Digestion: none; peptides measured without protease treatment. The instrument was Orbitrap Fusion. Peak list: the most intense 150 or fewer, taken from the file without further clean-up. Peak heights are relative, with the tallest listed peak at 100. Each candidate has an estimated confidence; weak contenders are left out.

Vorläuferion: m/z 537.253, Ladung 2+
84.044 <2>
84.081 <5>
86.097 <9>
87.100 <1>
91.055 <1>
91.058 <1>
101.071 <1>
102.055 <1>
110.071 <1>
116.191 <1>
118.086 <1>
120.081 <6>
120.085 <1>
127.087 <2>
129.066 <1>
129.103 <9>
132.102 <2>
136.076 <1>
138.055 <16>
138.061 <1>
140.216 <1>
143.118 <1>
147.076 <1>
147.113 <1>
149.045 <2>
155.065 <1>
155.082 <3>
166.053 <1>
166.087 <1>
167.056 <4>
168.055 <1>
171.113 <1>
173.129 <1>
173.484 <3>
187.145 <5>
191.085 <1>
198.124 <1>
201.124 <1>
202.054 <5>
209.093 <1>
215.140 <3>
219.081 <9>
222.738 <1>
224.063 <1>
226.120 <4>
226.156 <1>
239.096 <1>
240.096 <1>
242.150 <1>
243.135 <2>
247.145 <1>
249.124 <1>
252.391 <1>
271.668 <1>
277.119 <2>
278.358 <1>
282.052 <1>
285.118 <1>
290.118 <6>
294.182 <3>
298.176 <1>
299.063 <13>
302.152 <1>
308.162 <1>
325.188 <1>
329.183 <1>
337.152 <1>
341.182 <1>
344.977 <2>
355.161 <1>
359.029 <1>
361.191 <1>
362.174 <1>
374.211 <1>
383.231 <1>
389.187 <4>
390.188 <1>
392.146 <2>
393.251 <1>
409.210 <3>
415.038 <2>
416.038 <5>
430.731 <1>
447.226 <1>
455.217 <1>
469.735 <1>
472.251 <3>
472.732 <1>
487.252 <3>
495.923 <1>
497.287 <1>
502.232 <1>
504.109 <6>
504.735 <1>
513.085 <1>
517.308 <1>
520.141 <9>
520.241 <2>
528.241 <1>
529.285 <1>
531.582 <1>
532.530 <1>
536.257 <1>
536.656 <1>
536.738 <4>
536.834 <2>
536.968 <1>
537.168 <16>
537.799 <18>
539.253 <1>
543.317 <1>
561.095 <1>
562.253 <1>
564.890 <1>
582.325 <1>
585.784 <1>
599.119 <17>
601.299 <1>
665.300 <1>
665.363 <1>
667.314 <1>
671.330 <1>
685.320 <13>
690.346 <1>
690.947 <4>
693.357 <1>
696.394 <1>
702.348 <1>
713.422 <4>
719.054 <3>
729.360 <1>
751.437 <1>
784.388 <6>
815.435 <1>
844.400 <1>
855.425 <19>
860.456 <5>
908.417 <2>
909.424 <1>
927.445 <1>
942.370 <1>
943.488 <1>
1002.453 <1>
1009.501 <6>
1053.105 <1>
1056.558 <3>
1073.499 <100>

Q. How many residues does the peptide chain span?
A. Number of residues: 9.

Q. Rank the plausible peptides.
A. AM(ox)AVFEDKF
Probability correct: 99%

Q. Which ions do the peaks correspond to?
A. y1 166.09, y2 294.18, y3 409.21, y5 685.32, y6 784.39, y7 855.43, b2 219.08, b3 290.12, b4 389.19, b6 665.30, b8 908.42, y4-H2O 520.24, y5-H2O 667.31, b2-CH4SO 155.08, b3-CH4SO 226.12, b4-CH4SO 325.19, b6-CH4SO 601.30, a2 191.09, a4 361.19, prec 1073.50, int. FED 392.15, int. AVFE 447.23, E-H2O immonium 84.04, K-NH3 immonium 84.08, E immonium 102.06, F immonium 120.08, b4 isotope 390.19, b8 isotope 909.42

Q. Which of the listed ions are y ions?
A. y1, y2, y3, y5, y6 and y7.